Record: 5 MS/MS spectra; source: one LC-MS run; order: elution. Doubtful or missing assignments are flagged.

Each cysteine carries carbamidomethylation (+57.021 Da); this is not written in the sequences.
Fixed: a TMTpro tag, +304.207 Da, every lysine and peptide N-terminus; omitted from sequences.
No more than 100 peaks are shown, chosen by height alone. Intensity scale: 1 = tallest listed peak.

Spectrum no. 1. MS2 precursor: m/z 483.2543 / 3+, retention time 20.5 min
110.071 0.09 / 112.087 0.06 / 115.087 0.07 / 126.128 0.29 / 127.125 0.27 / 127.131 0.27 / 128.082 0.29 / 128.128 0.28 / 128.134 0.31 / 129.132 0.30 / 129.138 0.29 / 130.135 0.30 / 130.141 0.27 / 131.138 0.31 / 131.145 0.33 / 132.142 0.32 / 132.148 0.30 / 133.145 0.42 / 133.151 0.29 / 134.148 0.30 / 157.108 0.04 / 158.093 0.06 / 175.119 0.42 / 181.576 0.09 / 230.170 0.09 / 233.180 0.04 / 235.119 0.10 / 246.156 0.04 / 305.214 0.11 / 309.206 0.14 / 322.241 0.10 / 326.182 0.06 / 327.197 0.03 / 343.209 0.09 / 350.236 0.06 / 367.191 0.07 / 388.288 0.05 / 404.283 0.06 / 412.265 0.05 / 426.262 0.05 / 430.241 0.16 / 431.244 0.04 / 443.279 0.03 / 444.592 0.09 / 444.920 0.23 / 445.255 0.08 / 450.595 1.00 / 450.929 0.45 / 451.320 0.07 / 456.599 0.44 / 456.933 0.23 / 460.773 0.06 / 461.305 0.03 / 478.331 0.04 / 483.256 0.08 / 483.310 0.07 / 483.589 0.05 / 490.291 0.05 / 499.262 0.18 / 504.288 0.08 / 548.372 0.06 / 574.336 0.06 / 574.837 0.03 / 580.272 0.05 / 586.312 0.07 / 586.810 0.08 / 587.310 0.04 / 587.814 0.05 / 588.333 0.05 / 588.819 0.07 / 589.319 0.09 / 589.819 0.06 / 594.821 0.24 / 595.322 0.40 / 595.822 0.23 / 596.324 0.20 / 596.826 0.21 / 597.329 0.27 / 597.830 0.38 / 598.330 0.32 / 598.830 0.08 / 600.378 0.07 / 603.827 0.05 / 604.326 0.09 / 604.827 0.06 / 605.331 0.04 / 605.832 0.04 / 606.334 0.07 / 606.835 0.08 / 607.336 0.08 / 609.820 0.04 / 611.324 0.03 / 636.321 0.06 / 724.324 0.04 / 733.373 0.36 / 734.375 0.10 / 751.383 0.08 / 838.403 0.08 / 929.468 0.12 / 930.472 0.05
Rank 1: VGRPHS[Phospho]SPAR [high]
Modifications: phosphorylation on S6
Formula: C52[13C]7H100N19[15N]2O19P
Matched intensity: 59%
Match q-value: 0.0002
Fragment ions:
175.119  y1
246.156  y2
343.209  y3
430.241  y4
404.283  b1
461.305  b2
309.206  b3++
426.262  b5++
157.108  y1-H2O
158.093  y1-NH3
326.182  y3-NH3
499.262  y5-H3PO4
636.321  y6-H3PO4
733.373  y7-H3PO4
367.191  y7-H3PO4++
600.378  b3-NH3
460.773  b6-H3PO4++
504.288  b7-H3PO4++
588.333  b9-H3PO4++
450.595  precursor-H3PO4+++
483.256  precursor+++
110.071  immonium H
112.087  immonium R-NH3
305.214  whole tag
126.128  tag reporter
127.125  tag reporter
127.131  tag reporter
128.128  tag reporter
128.134  tag reporter
129.132  tag reporter
129.138  tag reporter
130.135  tag reporter
130.141  tag reporter
131.138  tag reporter
131.145  tag reporter
132.142  tag reporter
132.148  tag reporter
133.145  tag reporter
133.151  tag reporter
134.148  tag reporter
431.244  y4 M+1
450.929  precursor-H3PO4+++ M+1
483.589  precursor+++ M+1
734.375  y7-H3PO4 M+1

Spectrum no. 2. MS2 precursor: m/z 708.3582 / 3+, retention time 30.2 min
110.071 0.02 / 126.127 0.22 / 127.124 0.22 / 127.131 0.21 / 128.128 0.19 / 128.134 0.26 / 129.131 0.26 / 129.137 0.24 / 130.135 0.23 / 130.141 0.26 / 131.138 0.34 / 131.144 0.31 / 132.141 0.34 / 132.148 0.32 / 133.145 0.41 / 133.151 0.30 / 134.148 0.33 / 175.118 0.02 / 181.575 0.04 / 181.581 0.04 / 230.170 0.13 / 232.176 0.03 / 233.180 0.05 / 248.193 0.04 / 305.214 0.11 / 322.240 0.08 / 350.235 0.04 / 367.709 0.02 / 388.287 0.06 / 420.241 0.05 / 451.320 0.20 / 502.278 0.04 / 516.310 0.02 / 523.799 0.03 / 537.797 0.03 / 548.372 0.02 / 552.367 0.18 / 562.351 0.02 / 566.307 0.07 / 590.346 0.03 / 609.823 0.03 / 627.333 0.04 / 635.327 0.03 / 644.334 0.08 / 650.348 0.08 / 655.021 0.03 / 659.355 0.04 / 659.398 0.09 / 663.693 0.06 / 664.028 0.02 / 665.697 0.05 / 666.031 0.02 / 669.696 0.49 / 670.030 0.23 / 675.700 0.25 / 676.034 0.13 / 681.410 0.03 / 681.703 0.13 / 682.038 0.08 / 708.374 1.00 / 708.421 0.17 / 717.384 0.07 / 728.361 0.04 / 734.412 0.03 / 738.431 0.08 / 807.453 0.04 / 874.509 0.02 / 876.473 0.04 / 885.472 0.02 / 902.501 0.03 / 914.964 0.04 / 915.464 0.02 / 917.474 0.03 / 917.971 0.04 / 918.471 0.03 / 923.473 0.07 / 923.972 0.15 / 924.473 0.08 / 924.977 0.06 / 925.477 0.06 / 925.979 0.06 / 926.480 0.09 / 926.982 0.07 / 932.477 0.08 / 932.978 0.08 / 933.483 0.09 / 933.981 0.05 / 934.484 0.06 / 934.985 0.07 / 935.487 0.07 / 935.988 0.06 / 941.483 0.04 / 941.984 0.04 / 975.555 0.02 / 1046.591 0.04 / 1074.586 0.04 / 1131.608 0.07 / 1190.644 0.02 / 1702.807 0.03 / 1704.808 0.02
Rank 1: DRGTPATAGSS[Phospho]GETK [high]
Modifications: phosphorylation on S11
Formula: C72[13C]14H146N21[15N]4O34P
Matched intensity: 56%
Fragment ions:
451.320  y1
552.367  y2
681.410  y3
738.431  y4
420.241  b1
734.412  b4
367.709  b4++
902.501  b6
502.278  b7++
1074.586  b8
537.797  b8++
1131.608  b9
566.307  b9++
609.823  b10++
807.453  y5-H3PO4
717.384  b4-NH3
885.472  b6-NH3
644.334  b11-H3PO4++
874.509  a6
1046.591  a8
675.700  precursor-H3PO4+++
305.214  whole tag
126.127  tag reporter
127.124  tag reporter
127.131  tag reporter
128.128  tag reporter
128.134  tag reporter
129.131  tag reporter
129.137  tag reporter
130.135  tag reporter
130.141  tag reporter
131.138  tag reporter
131.144  tag reporter
132.141  tag reporter
132.148  tag reporter
133.145  tag reporter
133.151  tag reporter
134.148  tag reporter
676.034  precursor-H3PO4+++ M+1

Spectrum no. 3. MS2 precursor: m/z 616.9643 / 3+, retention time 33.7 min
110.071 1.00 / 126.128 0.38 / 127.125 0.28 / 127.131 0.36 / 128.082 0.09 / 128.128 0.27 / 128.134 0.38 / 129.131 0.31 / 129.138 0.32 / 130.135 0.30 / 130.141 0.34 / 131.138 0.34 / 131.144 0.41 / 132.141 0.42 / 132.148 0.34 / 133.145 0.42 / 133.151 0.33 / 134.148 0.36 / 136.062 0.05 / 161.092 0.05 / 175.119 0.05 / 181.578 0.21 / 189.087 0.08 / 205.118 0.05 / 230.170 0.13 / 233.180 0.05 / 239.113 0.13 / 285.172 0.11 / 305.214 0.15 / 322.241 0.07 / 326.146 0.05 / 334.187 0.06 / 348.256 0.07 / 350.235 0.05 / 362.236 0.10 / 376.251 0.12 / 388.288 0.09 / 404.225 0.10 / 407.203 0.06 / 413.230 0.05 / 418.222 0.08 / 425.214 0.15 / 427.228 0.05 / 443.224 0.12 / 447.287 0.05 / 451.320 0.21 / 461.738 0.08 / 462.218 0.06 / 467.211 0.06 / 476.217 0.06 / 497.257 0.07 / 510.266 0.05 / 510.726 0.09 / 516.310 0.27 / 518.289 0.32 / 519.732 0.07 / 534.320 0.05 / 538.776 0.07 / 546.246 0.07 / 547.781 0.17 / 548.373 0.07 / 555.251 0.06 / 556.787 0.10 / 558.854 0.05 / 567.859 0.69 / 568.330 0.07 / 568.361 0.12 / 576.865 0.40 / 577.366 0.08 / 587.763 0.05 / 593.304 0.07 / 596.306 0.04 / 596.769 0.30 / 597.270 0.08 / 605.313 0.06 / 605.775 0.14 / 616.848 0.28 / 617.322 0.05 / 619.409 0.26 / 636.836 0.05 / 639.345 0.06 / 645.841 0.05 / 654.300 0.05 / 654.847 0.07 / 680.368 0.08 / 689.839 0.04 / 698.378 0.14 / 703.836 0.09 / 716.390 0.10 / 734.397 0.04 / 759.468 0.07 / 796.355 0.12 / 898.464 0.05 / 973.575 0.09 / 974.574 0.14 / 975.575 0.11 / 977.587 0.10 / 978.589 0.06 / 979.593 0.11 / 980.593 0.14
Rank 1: GSSPT[Phospho]HSATPVHTSV [low] / GSS[Phospho]PTHSATPVHTSV [low] / GS[Phospho]SPTHSATPVHTSV [very low]
The fragments leave the site open.
Fragment ions (first sequence):
205.118  y2
443.224  y4
639.345  y6
898.464  y9
362.236  b1
476.217  b6++
519.732  b7++
555.251  b8++
605.775  b9++
654.300  b10++
703.836  b11++
425.214  y4-H2O
518.289  b3-H2O
716.390  b5-H3PO4
796.355  b5-H2O
427.228  b6-H3PO4++
467.211  b6-H2O++
510.726  b7-H2O++
546.246  b8-H2O++
556.787  b9-H3PO4++
596.769  b9-H2O++
605.313  b10-H3PO4++
654.847  b11-H3PO4++
326.146  internal HTS
334.187  internal PVH
110.071  immonium H
305.214  whole tag
126.128  tag reporter
127.125  tag reporter
127.131  tag reporter
128.128  tag reporter
128.134  tag reporter
129.131  tag reporter
129.138  tag reporter
130.135  tag reporter
130.141  tag reporter
131.138  tag reporter
131.144  tag reporter
132.141  tag reporter
132.148  tag reporter
133.145  tag reporter
133.151  tag reporter
134.148  tag reporter
597.270  b9-H2O++ M+1

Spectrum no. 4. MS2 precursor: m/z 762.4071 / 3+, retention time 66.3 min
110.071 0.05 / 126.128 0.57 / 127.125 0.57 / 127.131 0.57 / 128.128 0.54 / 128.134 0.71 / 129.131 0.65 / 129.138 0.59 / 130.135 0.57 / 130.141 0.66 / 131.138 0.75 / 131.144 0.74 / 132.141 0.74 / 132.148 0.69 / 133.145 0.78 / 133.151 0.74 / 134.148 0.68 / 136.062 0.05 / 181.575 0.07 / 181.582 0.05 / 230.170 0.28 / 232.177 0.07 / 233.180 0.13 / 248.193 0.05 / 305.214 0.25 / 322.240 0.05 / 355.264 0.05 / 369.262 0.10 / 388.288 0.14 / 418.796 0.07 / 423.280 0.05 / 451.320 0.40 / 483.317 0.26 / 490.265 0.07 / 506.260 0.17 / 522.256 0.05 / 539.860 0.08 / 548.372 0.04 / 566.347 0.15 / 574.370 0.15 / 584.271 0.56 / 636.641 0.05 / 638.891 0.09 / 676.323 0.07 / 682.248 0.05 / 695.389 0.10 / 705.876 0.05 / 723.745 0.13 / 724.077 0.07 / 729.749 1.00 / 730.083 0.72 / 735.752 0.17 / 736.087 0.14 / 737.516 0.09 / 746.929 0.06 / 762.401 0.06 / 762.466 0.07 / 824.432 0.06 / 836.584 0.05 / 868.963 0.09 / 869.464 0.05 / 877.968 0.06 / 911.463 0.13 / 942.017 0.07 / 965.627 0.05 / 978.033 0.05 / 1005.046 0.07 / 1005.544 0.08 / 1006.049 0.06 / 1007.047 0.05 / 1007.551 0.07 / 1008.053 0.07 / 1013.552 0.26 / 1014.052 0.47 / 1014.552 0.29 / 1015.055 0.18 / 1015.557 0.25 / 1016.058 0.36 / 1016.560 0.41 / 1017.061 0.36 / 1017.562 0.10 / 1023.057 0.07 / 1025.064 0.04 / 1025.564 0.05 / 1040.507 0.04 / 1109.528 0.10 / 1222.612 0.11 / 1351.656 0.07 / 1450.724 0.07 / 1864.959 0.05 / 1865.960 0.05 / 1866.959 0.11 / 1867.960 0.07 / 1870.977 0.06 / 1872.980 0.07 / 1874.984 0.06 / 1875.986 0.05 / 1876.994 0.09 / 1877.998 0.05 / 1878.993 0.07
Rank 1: KVELS[Phospho]ESEEDK [high]
Modifications: phosphorylation on S5
Formula: C77[13C]21H165N16[15N]6O36P
Matched intensity: 68%
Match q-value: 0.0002
Fragment ions:
451.320  y1
566.347  y2
695.389  y3
824.432  y4
911.463  y5
1040.507  y6
737.516  b1
369.262  b1++
836.584  b2
418.796  b2++
965.627  b3
483.317  b3++
539.860  b4++
1109.528  y7-H3PO4
1222.612  y8-H3PO4
1351.656  y9-H3PO4
1450.724  y10-H3PO4
574.370  b5-H3PO4++
638.891  b6-H3PO4++
746.929  b8-H3PO4++
868.963  b10-H3PO4++
729.749  precursor-H3PO4+++
305.214  whole tag
126.128  tag reporter
127.125  tag reporter
127.131  tag reporter
128.128  tag reporter
128.134  tag reporter
129.131  tag reporter
129.138  tag reporter
130.135  tag reporter
130.141  tag reporter
131.138  tag reporter
131.144  tag reporter
132.141  tag reporter
132.148  tag reporter
133.145  tag reporter
133.151  tag reporter
134.148  tag reporter
730.083  precursor-H3PO4+++ M+1
869.464  b10-H3PO4++ M+1

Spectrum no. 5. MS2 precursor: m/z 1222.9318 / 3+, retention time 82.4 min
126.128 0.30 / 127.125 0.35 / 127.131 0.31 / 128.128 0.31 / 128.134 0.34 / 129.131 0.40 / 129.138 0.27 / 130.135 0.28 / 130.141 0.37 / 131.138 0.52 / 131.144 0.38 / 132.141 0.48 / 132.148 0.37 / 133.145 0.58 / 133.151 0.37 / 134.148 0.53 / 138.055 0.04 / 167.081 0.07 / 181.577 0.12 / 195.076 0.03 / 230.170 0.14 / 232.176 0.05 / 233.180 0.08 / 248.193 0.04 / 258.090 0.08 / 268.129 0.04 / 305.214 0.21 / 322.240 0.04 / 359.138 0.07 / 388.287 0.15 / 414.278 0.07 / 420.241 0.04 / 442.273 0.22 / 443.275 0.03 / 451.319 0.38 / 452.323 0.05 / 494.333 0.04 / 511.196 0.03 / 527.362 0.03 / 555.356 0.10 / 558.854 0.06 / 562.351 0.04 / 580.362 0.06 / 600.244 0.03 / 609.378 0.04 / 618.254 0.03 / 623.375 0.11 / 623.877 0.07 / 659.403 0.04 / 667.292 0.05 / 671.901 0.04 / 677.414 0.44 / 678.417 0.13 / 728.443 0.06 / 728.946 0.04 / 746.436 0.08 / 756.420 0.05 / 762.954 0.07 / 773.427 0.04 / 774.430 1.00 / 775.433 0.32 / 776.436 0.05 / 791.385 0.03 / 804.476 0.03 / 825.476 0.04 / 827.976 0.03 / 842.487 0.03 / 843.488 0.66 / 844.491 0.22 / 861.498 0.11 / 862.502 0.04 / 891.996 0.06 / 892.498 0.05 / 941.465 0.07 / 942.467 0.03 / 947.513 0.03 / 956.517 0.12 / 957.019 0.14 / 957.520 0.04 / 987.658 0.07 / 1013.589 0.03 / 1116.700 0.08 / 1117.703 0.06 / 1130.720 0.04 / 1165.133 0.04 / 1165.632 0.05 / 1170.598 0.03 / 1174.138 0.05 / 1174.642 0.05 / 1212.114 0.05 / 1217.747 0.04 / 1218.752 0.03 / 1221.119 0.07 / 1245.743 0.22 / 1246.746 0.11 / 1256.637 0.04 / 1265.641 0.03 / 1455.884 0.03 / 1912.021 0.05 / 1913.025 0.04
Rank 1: HIKEEPLS[Phospho]EEEPCTSTAVPS[Phospho]PEK [high]
Modifications: phosphorylation on S8 and phosphorylation on S20
Formula: C134[13C]21H253N31[15N]6O57P2S
Matched intensity: 77%
Fragment ions:
451.319  y1
580.362  y2
677.414  y3
941.465  y5
442.273  b1
555.356  b2
987.658  b3
494.333  b3++
1116.700  b4
558.854  b4++
1245.743  b5
623.375  b5++
671.901  b6++
1455.884  b7
728.443  b7++
562.351  y2-H2O
659.403  y3-H2O
746.436  y4-H3PO4
843.488  y5-H3PO4
1013.589  y7-H3PO4
762.954  b8-H3PO4++
891.996  b10-H3PO4++
1912.021  b11-H3PO4
956.517  b11-H3PO4++
414.278  a1
527.362  a2
1217.747  a5
258.090  internal PC
359.138  internal PCT
618.254  internal PCTSTA
804.476  internal IKEE
305.214  whole tag
126.128  tag reporter
127.125  tag reporter
127.131  tag reporter
128.128  tag reporter
128.134  tag reporter
129.131  tag reporter
129.138  tag reporter
130.135  tag reporter
130.141  tag reporter
131.138  tag reporter
131.144  tag reporter
132.141  tag reporter
132.148  tag reporter
133.145  tag reporter
133.151  tag reporter
134.148  tag reporter
443.275  b1 M+1
452.323  y1 M+1
623.877  b5++ M+1
678.417  y3 M+1
728.946  b7++ M+1
844.491  y5-H3PO4 M+1
892.498  b10-H3PO4++ M+1
942.467  y5 M+1
957.019  b11-H3PO4++ M+1
957.520  b11-H3PO4++ M+2
1117.703  b4 M+1
1218.752  a5 M+1
1246.746  b5 M+1
1913.025  b11-H3PO4 M+1

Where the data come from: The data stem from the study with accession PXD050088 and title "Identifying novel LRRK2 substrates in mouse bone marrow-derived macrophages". This one is from Mus musculus. Conditions of this sample: material: bone marrow-derived macrophages. The enzyme used for digestion was trypsin. The mass spectrometer used was Orbitrap Eclipse, with HCD as the fragmentation method.